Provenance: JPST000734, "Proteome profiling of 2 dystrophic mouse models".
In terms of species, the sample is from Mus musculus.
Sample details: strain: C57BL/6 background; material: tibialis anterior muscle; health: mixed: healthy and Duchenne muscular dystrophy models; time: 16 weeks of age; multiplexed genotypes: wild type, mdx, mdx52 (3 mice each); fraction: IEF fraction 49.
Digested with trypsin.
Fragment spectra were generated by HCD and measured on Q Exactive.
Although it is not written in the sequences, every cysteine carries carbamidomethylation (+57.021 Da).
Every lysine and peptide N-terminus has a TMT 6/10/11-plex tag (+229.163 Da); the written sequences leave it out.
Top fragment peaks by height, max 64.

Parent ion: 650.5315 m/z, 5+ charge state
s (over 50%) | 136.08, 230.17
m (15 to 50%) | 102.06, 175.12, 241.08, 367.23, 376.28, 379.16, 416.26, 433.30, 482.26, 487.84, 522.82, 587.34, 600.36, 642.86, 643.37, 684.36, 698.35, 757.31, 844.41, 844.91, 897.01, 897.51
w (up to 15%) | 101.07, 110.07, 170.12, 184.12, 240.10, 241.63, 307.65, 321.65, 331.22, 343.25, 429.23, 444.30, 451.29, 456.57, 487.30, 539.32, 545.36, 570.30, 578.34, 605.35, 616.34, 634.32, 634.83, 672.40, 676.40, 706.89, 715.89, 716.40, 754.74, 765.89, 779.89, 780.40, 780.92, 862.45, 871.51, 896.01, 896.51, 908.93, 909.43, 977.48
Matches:
- HDCDLLREQYEEE(me)TE(me)AKAELQR - 50%
- HDCDLLREQYEE(me)E(me)TEAKAELQR - 15%
- HDCDLLREQYEE(me)ETE(me)AKAELQR - 10%
The site of the modification is ambiguous.
Matched peaks, taking the likeliest candidate: {"imm. Q": 101.07, "imm. E": 102.06, "imm. H": 110.07, "imm. Y": 136.08, "y1": 175.12, "b1++": 184.12, "tag ion": 230.17, "b2++": 241.63, "b3++": 321.65, "b1": 367.23, "b4++": 379.16, "y3": 416.26, "b2": 482.26, "y6++": 487.30, "y7++": 522.82, "b7++": 570.30, "y5": 616.34, "b4": 757.31, "y11++": 780.92}